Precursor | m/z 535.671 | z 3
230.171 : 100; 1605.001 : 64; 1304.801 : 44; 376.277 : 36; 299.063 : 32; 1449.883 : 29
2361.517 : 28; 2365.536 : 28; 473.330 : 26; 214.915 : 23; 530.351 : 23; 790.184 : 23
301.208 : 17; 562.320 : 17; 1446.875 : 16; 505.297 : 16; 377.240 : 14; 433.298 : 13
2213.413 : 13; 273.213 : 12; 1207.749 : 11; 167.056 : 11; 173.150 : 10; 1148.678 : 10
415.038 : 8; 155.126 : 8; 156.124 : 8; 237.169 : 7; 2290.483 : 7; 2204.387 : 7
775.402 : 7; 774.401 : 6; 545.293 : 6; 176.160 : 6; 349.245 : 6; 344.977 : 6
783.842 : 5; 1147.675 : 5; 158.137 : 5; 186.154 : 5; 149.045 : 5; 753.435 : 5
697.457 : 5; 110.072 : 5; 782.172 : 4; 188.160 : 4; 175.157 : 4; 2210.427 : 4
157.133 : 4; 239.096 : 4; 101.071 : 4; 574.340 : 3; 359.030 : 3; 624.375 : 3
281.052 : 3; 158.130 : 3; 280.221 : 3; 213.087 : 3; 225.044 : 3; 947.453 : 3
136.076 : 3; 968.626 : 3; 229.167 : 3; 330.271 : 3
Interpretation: [TMT6plex]-APPK[TMT6plex]TFEK[TMT6plex]
Reliability: firm
Modified residues: a TMT 6/10/11-plex tag on the N-terminus, a TMT 6/10/11-plex tag on K4 and a TMT 6/10/11-plex tag on K8; Share of listed intensity explained: 36%; Protein's organism: Homo sapiens
Peak annotations: tag ion = 230.171, a(1) = 273.213, b(1) = 301.208, y(1) = 376.277, y(4) = 753.435, y(6) = 1207.749, y(7) = 1304.801, p = 1605.001

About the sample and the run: Derived from Homo sapiens. Recorded for this sample: strain: iPSC line with NKX2-1 GFP and SFTPC tdTomato reporters; material: iPSC-derived alveolar epithelial type 2 cells; genotype: doxycycline-inducible KRAS G12D in AAVS1; extract: whole proteome; tmt mix: doxycycline vs vehicle. Enzyme: trypsin. Source instrument: Q Exactive HF-X. The peak lists were processed by MaxQuant, which moves fragments of known charge to their 1+ m/z.